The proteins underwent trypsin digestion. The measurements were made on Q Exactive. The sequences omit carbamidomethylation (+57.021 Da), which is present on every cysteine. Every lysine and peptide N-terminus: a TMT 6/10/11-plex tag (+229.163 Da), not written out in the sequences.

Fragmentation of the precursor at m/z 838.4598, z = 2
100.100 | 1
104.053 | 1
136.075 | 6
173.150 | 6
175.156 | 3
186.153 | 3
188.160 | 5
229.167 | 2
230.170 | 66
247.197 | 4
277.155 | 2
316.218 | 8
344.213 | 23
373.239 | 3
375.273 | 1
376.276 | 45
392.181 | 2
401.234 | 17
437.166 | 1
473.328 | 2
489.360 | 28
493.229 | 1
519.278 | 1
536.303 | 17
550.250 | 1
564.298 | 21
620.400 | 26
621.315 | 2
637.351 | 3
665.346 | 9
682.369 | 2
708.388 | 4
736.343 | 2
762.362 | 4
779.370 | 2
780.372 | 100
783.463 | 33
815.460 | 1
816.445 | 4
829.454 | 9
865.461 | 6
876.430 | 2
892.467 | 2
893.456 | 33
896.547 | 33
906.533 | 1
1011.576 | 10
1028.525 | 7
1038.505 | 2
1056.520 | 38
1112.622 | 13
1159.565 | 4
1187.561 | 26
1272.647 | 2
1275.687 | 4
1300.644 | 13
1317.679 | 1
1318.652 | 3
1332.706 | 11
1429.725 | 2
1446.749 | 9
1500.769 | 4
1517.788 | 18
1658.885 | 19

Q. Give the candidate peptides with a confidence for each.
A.
  NGYTDIYMLK: 99%

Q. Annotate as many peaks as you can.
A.
104.053 → imm. M
136.075 → imm. Y
230.170 → cleaved tag
277.155 → IY internal
316.218 → a1
344.213 → b1
373.239 → a2
376.276 → y1
392.181 → DIY internal
401.234 → b2
437.166 → GYTD internal
489.360 → y2
493.229 → YTDI internal
536.303 → a3
564.298 → b3
620.400 → y3
637.351 → a4
665.346 → b4
762.362 → b5-H2O
780.372 → b5
783.463 → y4
829.454 → p-H2O++
865.461 → a6
876.430 → b6-NH3
893.456 → b6
896.547 → y5
1011.576 → y6
1028.525 → a7
1038.505 → b7-H2O
1056.520 → b7
1112.622 → y7
1159.565 → a8
1187.561 → b8
1272.647 → a9
1275.687 → y8
1300.644 → b9
1332.706 → y9

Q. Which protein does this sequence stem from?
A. Putative sulfur transferase (yibN, A0A0D1J8D5), residues 105 to 114 (other genes whose proteins hold it: 2).